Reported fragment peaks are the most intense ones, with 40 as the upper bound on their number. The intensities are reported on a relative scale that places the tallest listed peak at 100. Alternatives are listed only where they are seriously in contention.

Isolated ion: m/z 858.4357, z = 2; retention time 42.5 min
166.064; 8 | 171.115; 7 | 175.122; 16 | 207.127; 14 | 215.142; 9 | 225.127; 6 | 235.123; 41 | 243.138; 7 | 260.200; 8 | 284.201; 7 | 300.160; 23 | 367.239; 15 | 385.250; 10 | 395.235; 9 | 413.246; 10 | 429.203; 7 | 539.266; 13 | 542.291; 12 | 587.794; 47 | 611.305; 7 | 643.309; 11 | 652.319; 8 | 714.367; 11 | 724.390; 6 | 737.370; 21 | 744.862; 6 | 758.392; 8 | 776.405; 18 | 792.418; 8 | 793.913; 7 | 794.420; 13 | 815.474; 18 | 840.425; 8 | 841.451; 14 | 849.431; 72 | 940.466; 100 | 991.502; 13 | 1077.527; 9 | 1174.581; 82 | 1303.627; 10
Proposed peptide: ELGLEPHPEGGYYVR
Probability correct: 0.99
Modified residues: none
Matched intensity: 84%
Backbone bonds with an ion: 9 of 14
Protein: Cupin (BTBSAS_40007, A0A1D2K3K9)
Organism: Brochothrix thermosphacta
Order not fixed by the main ion series: P8-E9, G10-V14
Annotation:
internal-LG: 171.115
y1: 175.122
internal-PH-CO: 207.127
a2: 215.142
b2-H2O: 225.127
internal-PH: 235.123
b2: 243.138
internal-LGL: 284.201
b3: 300.160
a4: 385.250
b4-H2O: 395.235
b4: 413.246
y9++: 539.266
b5: 542.291
y10++: 587.794
y11-H2O++: 643.309
y11++: 652.319
y6: 714.367
y13++: 737.370
b7-H2O: 758.392
b7: 776.405
y14++: 793.913
y14++ isotope: 794.420
p-H2O++: 849.431
y8: 940.466
y9: 1077.527
y10: 1174.581
y11: 1303.627

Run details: Sample details: material: bacterial cells; medium: meat simulation medium; time: exponential growth phase. Protease for the digest: trypsin. Acquisition: HCD on Q Exactive HF-X.